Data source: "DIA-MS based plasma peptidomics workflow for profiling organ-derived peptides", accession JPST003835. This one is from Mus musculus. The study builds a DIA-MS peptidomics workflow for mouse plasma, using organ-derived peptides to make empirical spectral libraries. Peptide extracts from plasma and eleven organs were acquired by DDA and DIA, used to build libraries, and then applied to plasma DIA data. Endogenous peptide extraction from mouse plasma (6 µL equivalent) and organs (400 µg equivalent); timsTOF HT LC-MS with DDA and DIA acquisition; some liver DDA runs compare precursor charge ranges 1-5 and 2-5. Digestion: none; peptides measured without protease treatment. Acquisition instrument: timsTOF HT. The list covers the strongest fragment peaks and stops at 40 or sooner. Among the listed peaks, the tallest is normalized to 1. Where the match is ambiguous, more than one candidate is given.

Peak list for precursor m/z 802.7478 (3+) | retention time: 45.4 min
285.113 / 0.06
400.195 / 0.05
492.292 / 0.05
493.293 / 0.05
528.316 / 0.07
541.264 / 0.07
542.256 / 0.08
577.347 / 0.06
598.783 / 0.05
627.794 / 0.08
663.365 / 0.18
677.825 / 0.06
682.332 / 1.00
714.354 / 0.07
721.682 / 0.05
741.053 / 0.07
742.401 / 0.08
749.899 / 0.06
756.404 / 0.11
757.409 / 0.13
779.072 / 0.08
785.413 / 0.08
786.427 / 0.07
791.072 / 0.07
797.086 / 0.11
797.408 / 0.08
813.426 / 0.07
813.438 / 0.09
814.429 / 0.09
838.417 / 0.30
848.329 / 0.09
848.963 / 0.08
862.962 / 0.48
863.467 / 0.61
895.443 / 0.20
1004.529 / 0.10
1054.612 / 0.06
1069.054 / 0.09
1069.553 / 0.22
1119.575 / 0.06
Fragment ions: 400.195 = y3; 682.332 = y6; 838.417 = y8; 895.443 = y9; 541.264 = y10^2; 598.783 = y11^2; 1069.054 = y20^2; 1119.575 = y21^2; 779.072 = y22^3; 492.292 = b9^2; 1054.612 = b10; 577.347 = b11^2; 663.365 = b13^2; 756.404 = b14^2; 813.426 = b16^2; 862.962 = b17^2; 797.086 = p-17^3; 863.467 = b17^2 M+1; 1069.553 = y20^2 M+1
Possible identities: {"APTPTLRFVAVGDWGGVPNAPFH": "99%"}
Monoisotopic mass: 2405.2280 Da
Intensity explained: 70%
Backbone bonds with an ion: 13 of 22
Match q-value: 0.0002
From protein: Tartrate-resistant acid phosphatase type 5 (Acp5, Q05117)
Location: 23-45
Species: Mus musculus